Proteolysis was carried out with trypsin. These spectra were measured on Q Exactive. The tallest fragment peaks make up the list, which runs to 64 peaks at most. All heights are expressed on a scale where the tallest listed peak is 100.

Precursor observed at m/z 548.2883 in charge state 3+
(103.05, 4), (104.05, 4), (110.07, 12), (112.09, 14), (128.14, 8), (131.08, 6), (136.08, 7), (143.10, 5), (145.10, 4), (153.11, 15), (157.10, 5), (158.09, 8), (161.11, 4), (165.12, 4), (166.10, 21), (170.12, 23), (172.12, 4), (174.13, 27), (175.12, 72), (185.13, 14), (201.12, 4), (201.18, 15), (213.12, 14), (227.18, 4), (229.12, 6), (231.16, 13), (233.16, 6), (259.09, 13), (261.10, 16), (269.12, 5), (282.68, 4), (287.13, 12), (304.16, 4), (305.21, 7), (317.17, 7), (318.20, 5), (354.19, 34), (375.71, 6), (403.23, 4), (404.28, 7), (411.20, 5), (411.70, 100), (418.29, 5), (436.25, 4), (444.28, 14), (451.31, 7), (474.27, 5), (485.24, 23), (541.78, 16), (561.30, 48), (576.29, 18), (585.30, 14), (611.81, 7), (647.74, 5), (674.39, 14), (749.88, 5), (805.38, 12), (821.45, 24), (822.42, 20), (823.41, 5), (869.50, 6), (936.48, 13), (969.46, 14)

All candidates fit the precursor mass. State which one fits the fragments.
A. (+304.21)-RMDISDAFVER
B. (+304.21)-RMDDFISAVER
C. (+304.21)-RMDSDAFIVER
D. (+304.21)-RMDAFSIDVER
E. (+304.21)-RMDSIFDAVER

B

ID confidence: secure, 99%
Peaks accounted for:
ion	m/z
imm(M)	104.05
imm(R-NH3)	112.09
y1-NH3	158.09
y1	175.12
int IS	201.12
int VE	229.12
b1(2+)	231.16
y2-NH3	287.13
y2	304.16
b3(2+)	354.19
y3	403.23
b4(2+)	411.70
y4	474.27
b5(2+)	485.24
b6(2+)	541.78
y5	561.30
b7-H2O(2+)	576.29
b7(2+)	585.30
b8-H2O(2+)	611.81
y6	674.39
b4-NH3	805.38
y7	821.45
b4	822.42
y8	936.48
b5	969.46